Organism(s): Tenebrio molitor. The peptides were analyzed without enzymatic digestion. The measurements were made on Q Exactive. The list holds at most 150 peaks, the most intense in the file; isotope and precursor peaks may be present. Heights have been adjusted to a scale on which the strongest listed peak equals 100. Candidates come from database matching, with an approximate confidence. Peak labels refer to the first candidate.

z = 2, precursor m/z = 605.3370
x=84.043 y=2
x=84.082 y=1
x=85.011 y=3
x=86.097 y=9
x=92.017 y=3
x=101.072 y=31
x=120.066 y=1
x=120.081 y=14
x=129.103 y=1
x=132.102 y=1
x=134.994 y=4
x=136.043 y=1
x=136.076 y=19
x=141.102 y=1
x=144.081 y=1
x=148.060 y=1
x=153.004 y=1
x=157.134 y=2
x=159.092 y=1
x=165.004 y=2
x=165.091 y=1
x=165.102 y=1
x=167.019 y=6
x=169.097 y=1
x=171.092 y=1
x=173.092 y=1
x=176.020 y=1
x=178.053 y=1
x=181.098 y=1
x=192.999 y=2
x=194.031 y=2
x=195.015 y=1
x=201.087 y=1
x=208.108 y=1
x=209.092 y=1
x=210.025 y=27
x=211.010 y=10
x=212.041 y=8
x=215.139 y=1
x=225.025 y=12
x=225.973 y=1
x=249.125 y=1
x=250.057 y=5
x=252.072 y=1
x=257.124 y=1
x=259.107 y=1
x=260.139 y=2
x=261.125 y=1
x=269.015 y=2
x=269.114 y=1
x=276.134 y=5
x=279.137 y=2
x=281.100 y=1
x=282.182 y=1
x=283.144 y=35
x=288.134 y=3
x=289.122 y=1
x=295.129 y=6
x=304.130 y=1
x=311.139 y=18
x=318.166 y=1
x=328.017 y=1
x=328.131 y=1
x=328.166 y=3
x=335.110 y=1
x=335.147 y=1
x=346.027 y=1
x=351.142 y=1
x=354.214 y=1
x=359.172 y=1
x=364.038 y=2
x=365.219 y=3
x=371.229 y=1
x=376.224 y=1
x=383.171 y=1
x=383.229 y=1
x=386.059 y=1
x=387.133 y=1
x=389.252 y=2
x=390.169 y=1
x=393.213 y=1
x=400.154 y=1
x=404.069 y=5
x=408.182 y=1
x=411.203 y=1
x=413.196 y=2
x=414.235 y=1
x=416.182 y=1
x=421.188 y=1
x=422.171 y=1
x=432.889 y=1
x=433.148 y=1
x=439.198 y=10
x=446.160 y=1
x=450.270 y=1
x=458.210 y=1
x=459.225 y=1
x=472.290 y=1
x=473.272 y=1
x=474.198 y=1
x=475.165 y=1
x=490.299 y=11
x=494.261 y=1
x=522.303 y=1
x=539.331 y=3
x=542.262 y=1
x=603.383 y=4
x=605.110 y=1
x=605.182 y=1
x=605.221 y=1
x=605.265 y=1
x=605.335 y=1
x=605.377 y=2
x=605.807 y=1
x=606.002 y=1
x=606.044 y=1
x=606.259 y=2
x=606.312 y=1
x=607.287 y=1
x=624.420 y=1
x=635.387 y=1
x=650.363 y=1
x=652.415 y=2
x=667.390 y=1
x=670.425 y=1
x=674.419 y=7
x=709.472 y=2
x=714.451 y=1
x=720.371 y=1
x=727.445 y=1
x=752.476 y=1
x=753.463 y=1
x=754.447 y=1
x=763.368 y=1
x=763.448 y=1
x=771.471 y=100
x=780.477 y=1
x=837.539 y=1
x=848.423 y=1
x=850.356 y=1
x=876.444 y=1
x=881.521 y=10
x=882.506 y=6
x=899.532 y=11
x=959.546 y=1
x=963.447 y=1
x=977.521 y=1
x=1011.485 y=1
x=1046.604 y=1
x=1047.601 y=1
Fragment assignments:
y1: 120.066
y3: 389.252
y4: 490.299
y5: 603.383
y6: 674.419
y7: 771.471
y8: 899.532
y8++: 450.270
y9: 1046.604
b2: 311.139
b3: 439.198
b5: 607.287
b6: 720.371
b8: 977.521
y2-H2O: 215.139
y4-H2O: 472.290
y4-NH3: 473.272
y7-H2O: 753.463
y7-NH3: 754.447
y8-H2O: 881.521
y8-NH3: 882.506
b3-H2O: 421.188
b3-NH3: 422.171
a2: 283.144
a3: 411.203
precursor++: 605.335
internal-PA-CO: 141.102
internal-PA: 169.097
internal-FQ: 276.134
internal-PAI: 282.182
internal-PAIT: 383.229
internal-PAITR: 539.331
internal-PAITRI: 652.415
imm. L/I: 86.097
imm. Q: 101.072
imm. F: 120.081
imm. Y: 136.076
y9 M+1: 1047.601
Assignment: YFQPAITRIT - secure
Mods: none
Elemental formula: C57H88N14O15
Calculated mass: 1208.6554 Da
Mass error: +3.4 ppm
Explained intensity: 65%
Bond coverage: 9 of 9
From protein: Proline dehydrogenase 1, mitochondrial (GEV33_014417, A0A8J6H5N2)
Residues: 2012-2021
Measured neutral mass: 1208.659 Da
Residues whose order the peaks leave open: none